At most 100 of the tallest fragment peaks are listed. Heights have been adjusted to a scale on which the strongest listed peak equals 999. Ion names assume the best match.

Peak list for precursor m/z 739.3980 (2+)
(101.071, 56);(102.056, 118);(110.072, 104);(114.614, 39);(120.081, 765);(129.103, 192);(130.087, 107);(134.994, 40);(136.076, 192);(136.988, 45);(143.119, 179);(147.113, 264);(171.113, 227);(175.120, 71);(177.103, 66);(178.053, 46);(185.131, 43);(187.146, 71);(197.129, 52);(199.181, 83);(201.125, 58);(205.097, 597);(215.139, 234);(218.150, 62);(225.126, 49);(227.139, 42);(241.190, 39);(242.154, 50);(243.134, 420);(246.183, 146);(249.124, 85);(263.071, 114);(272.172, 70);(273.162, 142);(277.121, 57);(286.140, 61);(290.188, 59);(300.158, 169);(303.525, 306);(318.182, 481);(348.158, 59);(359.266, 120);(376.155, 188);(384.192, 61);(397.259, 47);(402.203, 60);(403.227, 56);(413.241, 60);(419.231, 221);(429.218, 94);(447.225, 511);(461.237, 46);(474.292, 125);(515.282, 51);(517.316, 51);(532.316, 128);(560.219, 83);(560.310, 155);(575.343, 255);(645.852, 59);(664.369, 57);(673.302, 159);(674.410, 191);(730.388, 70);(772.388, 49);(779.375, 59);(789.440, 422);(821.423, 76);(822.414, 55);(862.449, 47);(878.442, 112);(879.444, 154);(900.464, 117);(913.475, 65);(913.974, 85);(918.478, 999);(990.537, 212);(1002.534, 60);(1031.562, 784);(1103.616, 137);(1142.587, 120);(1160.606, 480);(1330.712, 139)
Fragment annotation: y8 918.478, y9 1031.562, immonium F 120.081, b2 205.097, b4 447.225, b3 318.182, y10 1160.606, y7 789.440, int LE 243.134, y1 147.113, y5 575.343, int LE-CO 215.139, int GL 171.113, a4 419.231, y1-H2O 129.103, y6 674.410, int GL-CO 143.119, int GLE 300.158, b5 560.310, y2 246.183, y12 1330.712, a5 532.316, y4 474.292, y10-H2O 1142.587, y3 359.266, immonium E 102.056, y8-H2O 900.464, y1-NH3 130.087, b4-H2O 429.218, precursor-H2O^2+ 730.388, a2 177.103, int GLEI 413.241, a3 290.188, int VT 201.125
Matches:
  FGLEIEDVTDIVK | 0.99
Chemical formula: C67H108N14O23
Calculated mass: 1476.7712 Da
Explained intensity: 69%
Cleavages seen: 12 of 12
Order not fixed by the main ion series: none

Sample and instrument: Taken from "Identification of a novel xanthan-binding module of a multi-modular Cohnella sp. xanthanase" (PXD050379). The sample material stems from Cohnella sp. A xanthan-degrading Cohnella sp. isolate from spoiled food thickener was grown on LB, glucose mineral medium or xanthan mineral medium. Culture supernatant secretomes (three biological replicates per medium) were compared by label-free proteomics to find xanthan-induced enzymes, leading to the xanthanase CspXan9 and its novel CBM66 xanthan-binding module. The proteins underwent trypsin digestion. Mass spectrometer Q Exactive HF, fragmentation HCD.